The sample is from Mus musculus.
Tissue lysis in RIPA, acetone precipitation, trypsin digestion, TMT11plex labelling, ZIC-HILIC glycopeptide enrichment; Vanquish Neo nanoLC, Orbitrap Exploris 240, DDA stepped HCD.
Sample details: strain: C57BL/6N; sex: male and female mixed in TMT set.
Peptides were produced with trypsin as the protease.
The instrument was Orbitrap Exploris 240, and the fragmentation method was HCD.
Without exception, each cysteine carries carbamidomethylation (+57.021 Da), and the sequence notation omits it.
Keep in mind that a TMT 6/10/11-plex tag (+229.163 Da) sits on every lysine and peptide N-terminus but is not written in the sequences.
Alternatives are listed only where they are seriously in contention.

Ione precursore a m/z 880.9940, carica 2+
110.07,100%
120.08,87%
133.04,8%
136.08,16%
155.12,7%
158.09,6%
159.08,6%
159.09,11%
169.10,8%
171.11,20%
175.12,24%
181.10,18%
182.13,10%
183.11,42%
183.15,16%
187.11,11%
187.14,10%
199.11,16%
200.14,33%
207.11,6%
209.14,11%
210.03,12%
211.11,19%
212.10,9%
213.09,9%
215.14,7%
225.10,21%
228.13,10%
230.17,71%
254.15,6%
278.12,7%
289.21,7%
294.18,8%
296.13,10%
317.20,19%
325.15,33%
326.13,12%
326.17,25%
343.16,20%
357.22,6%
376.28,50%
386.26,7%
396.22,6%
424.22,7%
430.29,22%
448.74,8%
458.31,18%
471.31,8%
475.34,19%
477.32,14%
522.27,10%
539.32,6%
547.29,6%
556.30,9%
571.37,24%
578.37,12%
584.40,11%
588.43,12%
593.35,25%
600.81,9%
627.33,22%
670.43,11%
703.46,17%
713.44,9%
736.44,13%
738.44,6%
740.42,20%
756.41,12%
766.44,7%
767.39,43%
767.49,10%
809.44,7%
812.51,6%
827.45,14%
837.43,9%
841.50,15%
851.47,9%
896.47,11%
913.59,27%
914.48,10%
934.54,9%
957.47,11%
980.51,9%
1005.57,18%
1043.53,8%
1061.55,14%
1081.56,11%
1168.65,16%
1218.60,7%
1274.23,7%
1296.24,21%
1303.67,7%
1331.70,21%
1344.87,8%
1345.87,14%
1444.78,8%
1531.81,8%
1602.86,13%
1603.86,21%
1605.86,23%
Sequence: SLYYASFLEALVR, probability 99%
Mods: only the fixed ones; Chemical formula: C81[13C]4H130N17[15N]O22; Matched intensity: 28%; Cleavages seen: 9 of 12; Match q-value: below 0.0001; Measured neutral mass: 1759.973 Da; Residues whose order the peaks leave open: L8-E9, A10-V12
Interpreted peaks: [(175.12, "y1"), (458.31, "y4"), (934.54, "y8"), (1005.57, "y9"), (1168.65, "y10"), (1331.70, "y11"), (1444.78, "y12"), (317.20, "b1"), (430.29, "b2"), (593.35, "b3"), (756.41, "b4"), (827.45, "b5"), (914.48, "b6"), (1061.55, "b7"), (1303.67, "b9"), (158.09, "y1-NH3"), (809.44, "b5-H2O"), (896.47, "b6-H2O"), (1043.53, "b7-H2O"), (289.21, "a1"), (120.08, "Imm-F"), (136.08, "Imm-Y"), (230.17, "whole tag")]